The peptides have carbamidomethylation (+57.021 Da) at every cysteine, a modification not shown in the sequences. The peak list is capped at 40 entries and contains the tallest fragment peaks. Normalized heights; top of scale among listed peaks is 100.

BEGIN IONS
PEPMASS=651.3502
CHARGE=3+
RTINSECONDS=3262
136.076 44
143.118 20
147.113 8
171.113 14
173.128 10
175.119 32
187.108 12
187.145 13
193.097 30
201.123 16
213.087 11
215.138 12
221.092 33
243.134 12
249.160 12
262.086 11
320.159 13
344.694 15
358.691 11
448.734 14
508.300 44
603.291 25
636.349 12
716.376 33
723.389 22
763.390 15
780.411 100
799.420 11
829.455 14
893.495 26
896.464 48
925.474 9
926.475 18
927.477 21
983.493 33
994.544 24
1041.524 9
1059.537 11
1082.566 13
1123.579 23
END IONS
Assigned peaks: 143.118 int(IG-CO); 171.113 int(IG); 175.119 y1; 187.145 int(TI-CO); 215.138 int(TI); 243.134 int(LE); 358.691 b6(2+); 508.300 y4; 603.291 b5; 716.376 b6; 723.389 y6; 763.390 y7-NH3; 780.411 y7; 829.455 b7; 893.495 y8; 994.544 y9; 1123.579 y10
Possible identities: {"M(ox)KVNNILETIGNTPHVR": "99%"}
Calculated mass: 1951.0309 Da | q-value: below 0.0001
Further peaks fit a co-eluting peptide: GYVSPYFVTNR, 2+, precursor 651.83. Ions: 221.092 b2; 320.159 b3; 636.349 y5; 896.464 y7; 983.493 y8; 1082.566 y9

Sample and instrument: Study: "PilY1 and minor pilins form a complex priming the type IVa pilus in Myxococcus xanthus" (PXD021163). Species: Myxococcus xanthus DK 1622. Recorded for this sample: strain: DK1622 derivative. Proteins were subjected to digestion with trypsin. Instrument: Q Exactive.